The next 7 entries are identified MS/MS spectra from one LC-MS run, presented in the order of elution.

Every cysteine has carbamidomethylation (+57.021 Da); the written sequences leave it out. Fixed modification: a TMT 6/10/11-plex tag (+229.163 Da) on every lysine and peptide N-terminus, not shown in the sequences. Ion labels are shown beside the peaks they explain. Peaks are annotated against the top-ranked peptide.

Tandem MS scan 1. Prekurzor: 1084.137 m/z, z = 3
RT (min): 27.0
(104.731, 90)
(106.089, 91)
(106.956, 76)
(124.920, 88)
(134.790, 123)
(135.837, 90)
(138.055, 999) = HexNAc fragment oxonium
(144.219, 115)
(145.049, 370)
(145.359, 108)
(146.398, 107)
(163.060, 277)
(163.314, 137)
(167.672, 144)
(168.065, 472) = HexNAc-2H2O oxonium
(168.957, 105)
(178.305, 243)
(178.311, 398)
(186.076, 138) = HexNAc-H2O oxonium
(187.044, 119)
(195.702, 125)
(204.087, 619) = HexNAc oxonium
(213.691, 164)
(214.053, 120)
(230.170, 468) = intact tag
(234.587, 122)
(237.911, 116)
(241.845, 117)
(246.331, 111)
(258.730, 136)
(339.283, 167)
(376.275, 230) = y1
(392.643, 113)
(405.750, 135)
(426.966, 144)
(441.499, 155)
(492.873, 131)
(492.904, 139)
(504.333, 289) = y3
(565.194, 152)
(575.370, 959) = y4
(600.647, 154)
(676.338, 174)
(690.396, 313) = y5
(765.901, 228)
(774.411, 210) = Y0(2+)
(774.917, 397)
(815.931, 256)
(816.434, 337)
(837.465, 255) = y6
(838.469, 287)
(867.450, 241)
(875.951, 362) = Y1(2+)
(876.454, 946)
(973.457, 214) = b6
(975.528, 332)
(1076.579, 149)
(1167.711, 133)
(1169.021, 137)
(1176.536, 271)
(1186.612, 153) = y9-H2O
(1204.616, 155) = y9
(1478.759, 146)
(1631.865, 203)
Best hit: N[+1702.5813]ETHFDAGAK
Estimated probability: 90%
Modifications: an N-glycan of composition HexNAc2Hex8 on N1 | Formula: C126[13C]8H214N18[15N]2O71

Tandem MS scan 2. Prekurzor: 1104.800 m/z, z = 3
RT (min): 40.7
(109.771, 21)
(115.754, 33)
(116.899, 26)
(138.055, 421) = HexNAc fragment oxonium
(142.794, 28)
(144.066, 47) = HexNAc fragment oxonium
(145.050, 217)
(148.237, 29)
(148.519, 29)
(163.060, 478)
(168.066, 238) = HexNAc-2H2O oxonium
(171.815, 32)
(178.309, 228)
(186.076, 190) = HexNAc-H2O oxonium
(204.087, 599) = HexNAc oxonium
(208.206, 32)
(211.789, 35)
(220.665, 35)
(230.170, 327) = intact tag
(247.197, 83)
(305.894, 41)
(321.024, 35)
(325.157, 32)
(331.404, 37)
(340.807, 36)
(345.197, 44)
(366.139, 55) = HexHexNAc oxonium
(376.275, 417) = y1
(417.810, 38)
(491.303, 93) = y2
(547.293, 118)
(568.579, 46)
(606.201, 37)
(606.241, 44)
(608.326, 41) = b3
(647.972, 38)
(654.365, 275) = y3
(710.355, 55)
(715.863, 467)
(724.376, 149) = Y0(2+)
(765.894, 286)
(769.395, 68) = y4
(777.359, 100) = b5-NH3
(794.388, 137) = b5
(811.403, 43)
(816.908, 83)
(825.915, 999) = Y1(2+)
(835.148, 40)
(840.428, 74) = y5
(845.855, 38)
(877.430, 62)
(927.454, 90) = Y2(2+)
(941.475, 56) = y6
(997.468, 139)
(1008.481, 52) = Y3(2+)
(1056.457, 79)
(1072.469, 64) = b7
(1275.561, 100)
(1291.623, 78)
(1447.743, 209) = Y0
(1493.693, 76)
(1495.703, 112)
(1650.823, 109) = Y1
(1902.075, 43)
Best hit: N[+1864.6342]YTADYDK
Estimated probability: 90%
Modifications: an N-glycan of composition HexNAc2Hex9 on N1 | Formula: C129[13C]8H216N14[15N]2O76

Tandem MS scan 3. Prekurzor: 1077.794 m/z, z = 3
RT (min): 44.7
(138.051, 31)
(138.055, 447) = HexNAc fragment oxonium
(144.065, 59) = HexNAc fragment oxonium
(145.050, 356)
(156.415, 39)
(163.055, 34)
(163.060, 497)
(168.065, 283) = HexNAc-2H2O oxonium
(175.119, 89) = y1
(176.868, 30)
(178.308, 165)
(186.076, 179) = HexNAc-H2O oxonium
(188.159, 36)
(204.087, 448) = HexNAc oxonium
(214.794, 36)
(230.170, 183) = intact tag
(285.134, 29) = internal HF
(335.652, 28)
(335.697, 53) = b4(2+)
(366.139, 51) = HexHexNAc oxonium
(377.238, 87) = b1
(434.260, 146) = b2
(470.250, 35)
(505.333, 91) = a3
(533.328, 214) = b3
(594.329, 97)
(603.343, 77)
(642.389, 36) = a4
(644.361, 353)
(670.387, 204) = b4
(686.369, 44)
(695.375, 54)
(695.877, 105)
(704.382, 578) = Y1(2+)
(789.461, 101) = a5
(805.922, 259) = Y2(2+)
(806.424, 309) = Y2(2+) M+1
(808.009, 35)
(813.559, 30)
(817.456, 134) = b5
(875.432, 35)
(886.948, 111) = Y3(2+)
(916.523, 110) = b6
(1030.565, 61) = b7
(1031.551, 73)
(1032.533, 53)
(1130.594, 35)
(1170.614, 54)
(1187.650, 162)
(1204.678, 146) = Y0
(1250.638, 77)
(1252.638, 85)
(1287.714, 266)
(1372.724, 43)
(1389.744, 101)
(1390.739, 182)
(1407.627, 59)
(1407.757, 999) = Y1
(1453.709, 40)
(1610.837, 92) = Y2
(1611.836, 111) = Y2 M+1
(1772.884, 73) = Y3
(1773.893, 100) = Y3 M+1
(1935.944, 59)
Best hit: FGVHFVN[+2026.6870]R
Estimated probability: 90%
Modifications: an N-glycan of composition HexNAc2Hex10 on N7 | Formula: C130[13C]4H212N17[15N]O72

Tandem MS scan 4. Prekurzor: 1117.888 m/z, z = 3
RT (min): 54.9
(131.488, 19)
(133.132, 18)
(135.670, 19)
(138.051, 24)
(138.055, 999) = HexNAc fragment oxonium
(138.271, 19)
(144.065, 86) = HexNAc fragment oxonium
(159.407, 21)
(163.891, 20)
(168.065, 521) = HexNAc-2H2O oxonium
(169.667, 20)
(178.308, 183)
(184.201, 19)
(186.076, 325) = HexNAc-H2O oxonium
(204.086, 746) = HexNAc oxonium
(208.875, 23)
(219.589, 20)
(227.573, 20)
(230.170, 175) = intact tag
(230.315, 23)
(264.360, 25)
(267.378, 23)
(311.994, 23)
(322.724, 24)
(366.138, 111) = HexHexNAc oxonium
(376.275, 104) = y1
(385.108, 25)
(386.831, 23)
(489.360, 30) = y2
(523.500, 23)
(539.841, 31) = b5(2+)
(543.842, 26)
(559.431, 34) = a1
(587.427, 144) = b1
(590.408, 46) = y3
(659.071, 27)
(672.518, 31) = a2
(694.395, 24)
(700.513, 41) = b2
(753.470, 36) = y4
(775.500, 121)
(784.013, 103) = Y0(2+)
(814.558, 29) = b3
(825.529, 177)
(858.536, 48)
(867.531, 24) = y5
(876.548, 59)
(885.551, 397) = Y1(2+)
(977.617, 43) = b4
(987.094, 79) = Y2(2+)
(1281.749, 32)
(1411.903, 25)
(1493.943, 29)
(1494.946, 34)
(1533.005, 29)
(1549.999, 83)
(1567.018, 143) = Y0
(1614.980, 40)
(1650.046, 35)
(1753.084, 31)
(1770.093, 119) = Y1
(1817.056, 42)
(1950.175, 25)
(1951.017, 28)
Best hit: KLN[+1784.6344]YTLK
Estimated probability: 90%
Modifications: an N-glycan of composition HexNAc4Hex6 on N3 | Formula: C133[13C]12H242N17[15N]3O67

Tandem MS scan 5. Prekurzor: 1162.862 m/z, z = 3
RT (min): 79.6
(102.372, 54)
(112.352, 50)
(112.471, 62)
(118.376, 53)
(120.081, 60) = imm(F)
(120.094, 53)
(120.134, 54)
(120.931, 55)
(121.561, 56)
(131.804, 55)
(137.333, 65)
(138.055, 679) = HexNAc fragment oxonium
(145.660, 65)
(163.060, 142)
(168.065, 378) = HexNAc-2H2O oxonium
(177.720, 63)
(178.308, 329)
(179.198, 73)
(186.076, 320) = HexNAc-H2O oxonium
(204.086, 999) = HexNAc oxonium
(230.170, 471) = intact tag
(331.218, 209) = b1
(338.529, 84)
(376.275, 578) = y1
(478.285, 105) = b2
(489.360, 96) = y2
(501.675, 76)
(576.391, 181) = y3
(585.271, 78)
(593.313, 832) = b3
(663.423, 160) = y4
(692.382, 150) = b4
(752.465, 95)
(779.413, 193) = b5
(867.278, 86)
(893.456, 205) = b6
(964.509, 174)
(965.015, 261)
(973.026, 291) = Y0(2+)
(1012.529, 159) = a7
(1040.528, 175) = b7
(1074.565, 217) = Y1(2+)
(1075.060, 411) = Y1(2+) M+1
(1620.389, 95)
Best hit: TFDVSNFQN[+1540.5285]SSIK picked at isotope +1
Estimated probability: 90%
Modifications: an N-glycan of composition HexNAc2Hex7 on N9 | Formula: C139[13C]8H235N21[15N]2O72

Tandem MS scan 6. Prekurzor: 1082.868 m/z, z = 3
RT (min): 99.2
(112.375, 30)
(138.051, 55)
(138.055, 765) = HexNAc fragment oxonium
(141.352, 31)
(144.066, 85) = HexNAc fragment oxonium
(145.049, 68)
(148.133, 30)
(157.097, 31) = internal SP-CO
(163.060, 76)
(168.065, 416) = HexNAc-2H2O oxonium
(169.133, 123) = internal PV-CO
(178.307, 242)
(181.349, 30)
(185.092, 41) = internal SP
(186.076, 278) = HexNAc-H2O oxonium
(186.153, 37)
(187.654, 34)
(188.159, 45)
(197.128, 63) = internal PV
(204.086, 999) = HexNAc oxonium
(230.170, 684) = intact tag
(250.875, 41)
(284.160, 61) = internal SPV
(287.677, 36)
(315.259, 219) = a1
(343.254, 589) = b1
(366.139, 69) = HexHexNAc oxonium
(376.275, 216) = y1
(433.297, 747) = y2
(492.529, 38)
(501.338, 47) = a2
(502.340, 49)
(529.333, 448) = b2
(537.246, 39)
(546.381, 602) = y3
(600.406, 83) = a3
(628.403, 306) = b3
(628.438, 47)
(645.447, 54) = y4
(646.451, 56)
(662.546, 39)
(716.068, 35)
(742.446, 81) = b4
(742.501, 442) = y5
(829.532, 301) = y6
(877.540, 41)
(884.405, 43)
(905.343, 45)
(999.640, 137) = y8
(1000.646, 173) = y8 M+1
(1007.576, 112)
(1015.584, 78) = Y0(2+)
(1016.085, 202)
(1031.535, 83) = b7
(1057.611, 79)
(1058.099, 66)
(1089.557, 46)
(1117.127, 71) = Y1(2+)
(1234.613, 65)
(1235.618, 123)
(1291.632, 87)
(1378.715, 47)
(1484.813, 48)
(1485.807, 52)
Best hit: IWVN[+1216.4229]SSDGISPVIGK
Estimated probability: 90%
Modifications: an N-glycan of composition HexNAc2Hex5 on N4 | Formula: C133[13C]8H230N22[15N]2O61

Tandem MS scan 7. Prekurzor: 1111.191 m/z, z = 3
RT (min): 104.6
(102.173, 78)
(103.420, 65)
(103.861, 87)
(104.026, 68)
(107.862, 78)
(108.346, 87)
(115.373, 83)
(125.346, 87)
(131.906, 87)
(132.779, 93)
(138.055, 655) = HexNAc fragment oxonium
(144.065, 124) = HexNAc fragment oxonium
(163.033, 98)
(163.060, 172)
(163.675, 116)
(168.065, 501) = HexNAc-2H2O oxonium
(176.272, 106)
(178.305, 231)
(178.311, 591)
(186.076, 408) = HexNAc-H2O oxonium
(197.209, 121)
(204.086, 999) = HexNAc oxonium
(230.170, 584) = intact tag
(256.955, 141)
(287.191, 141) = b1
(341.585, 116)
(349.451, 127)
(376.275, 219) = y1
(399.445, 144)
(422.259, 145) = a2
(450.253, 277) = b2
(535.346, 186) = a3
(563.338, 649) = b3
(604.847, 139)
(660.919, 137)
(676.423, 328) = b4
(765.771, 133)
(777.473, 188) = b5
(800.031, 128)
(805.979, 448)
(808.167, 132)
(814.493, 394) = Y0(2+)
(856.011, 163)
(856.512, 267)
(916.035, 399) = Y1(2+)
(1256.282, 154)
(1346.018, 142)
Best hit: GYLLTLN[+1702.5813]FTK picked at isotope +1
Estimated probability: 90%
Modifications: an N-glycan of composition HexNAc2Hex8 on N7 | Formula: C136[13C]8H234N16[15N]2O69

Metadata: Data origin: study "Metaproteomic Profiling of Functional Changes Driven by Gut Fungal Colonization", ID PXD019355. Species of origin: Mus musculus. The peptides come from proteins digested with trypsin. Fragmentation by HCD; spectra measured on Orbitrap Fusion Lumos.